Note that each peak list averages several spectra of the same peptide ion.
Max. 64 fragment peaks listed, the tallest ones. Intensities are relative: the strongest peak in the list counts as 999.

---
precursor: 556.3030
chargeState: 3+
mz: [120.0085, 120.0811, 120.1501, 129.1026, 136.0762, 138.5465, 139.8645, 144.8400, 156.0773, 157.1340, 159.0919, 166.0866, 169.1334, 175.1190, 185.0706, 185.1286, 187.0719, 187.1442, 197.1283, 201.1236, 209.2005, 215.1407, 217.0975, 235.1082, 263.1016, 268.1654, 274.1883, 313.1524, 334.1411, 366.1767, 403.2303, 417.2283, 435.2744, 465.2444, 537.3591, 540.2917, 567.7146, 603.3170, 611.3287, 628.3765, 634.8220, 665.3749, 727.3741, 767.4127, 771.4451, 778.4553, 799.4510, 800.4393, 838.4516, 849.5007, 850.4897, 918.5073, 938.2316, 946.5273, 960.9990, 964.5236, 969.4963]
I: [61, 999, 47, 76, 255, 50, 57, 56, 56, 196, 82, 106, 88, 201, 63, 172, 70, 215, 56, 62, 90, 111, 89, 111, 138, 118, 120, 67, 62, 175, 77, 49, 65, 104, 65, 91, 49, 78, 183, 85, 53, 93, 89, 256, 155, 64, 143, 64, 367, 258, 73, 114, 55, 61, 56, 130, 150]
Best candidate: LATLGELMAGVAHEVR [0.99]
Mods: none | Matched intensity: 31% | Source protein: Signal transduction histidine-protein kinase AtoS (atoS, Q06067) | Position in protein: 386-401 | Protein's organism: Escherichia coli
Matched peaks: 157.1340 a2; 175.1190 y1; 185.1286 b2; 268.1654 b3-18; 274.1883 y2; 366.1767 internal HEV; 403.2303 y3; 540.2917 y4; 611.3287 y5; 634.8220 y12(2+); 767.4127 y7; 838.4516 y8; 969.4963 y9

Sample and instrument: Sample species: Escherichia coli. MS2 fragmentation method: HCD.